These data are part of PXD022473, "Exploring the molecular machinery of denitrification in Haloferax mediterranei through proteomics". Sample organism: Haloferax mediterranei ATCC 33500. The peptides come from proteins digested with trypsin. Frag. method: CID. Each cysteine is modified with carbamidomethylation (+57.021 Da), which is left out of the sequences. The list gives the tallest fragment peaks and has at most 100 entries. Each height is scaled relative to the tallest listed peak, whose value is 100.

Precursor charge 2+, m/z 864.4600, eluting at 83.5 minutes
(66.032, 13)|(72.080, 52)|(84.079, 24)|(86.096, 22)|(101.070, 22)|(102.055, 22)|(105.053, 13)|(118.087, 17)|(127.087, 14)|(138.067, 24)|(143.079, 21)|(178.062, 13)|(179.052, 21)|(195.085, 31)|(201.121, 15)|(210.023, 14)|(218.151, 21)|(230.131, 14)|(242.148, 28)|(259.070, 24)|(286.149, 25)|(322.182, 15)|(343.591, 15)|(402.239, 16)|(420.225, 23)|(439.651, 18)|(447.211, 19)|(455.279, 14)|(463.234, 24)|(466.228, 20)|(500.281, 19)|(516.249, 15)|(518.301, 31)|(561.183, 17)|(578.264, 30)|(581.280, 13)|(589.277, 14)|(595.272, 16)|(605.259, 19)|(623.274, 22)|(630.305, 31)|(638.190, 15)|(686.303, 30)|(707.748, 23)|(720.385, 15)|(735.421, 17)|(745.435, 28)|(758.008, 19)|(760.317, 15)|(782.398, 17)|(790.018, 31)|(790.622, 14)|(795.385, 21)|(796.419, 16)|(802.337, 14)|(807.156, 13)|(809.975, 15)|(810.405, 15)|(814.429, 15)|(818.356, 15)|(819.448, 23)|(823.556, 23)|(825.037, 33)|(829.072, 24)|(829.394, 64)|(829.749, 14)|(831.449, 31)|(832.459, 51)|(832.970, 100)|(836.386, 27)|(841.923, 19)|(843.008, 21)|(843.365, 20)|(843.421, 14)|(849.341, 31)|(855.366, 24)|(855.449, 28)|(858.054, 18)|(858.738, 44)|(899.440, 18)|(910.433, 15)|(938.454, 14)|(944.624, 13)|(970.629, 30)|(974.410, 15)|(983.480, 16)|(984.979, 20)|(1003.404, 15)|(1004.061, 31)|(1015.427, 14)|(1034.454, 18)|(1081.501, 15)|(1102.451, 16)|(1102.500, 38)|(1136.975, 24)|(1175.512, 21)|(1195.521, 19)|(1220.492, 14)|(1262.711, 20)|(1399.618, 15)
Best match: HGPLLNLFQIEM[Oxidation]TAK
P(correct): 90%
Not ruled out: -
Modified residues: oxidation on M12; Error: -1.3 ppm; Backbone bonds with an ion: 6 of 14; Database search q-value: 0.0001; Order taken from the database: H1-G2, P3-L5, N6-L7, F8-I10, M12-T13, A14-K15
Explained peaks:
84.079  imm K-NH3
86.096  imm L/I
101.070  imm Q
102.055  imm E
195.085  b2
201.121  y2-NH3
218.151  y2
466.228  y4
518.301  b5
595.272  y5
745.435  b7
782.398  b14-H2O 2+
832.459  parent-CH4SO 2+
855.449  parent-H2O 2+
983.480  y8
1262.711  b11